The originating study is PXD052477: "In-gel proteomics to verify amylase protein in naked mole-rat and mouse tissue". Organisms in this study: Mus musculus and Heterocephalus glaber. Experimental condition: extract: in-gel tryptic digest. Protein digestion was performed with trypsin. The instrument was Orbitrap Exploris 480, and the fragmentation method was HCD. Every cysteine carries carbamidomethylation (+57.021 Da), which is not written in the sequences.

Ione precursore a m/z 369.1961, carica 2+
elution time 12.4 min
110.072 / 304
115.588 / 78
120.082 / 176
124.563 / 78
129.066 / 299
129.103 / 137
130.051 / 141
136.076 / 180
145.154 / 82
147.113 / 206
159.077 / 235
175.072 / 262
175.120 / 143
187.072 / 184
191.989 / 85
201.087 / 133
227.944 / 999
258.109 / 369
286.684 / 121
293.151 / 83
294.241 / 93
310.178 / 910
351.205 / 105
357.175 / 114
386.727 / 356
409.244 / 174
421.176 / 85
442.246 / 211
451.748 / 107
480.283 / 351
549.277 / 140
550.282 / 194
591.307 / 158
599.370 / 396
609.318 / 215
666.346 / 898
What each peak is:
mz,ion
147.113,y1 +K
310.178,y2 +Y
409.244,y3 +V
480.283,y4 +A
609.318,y5 +E
666.346,y6 +G
129.066,b2 +AG
258.109,b3 +E
129.103,y1-H2O
293.151,y2-NH3
591.307,y5-H2O
159.077,int GE-CO
187.072,int GE
201.087,int EA
357.175,int GEAV
136.076,imm. Y
Suggested sequence: AGEAVYK [high]
Mods: none
Theoretical neutral mass: 736.3756 Da
Precursor error: +2.8 ppm
Intensity explained: 53%
Protein match: FAD synthase (Flad1, Q8R123)
Position in protein: 267-273
Species: Mus musculus
Neutral mass: 736.378 Da